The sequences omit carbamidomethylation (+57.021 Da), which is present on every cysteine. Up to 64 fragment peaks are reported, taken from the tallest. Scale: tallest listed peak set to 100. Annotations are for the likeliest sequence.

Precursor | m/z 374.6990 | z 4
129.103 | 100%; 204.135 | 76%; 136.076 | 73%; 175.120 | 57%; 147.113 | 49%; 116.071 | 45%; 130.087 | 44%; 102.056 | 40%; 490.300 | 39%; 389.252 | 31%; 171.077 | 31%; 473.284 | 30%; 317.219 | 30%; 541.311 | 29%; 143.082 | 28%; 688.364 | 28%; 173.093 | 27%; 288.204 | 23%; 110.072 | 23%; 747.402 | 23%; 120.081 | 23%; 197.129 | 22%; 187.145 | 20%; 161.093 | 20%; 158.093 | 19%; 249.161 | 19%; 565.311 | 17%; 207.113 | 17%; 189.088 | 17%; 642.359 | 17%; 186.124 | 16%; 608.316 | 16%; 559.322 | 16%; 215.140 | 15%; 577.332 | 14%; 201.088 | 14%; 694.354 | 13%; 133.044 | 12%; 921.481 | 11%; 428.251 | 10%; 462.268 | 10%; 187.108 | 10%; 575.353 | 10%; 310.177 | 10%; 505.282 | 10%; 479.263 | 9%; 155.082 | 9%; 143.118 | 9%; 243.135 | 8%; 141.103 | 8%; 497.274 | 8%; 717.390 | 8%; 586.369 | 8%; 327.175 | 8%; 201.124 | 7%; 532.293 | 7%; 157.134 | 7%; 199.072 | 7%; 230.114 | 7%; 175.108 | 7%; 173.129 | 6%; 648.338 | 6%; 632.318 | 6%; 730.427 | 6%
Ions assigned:
immonium E 102.06
immonium H 110.07
y1-H2O+ 129.10
y1-NH3+ 130.09
y1+ 147.11
a2+ 173.09
y2-H2O+ 186.12
y2-NH3+ 187.11
b2+ 201.09
y2+ 204.14
y3+ 317.22
b4+ 428.25
internal VHEL 479.26
b5+ 565.31
b6+ 694.35
b8+ 921.48
Suggested sequence: AEKVHELNEEIGK - 99%
Modifications: none
Precursor error: -0.6 ppm
Matched intensity: 36%
Source protein: Putative RNA-binding protein Luc7-like 1 (Luc7l, Q9CYI4)
Protein positions: 123-135
Organism: Mus musculus

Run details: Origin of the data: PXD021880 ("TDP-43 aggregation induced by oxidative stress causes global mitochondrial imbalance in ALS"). Taxon: Mus musculus. The digestion used trypsin. The instrument in this experiment was Q Exactive HF. The peak lists were processed by MaxQuant, which moves fragments of known charge to their 1+ m/z.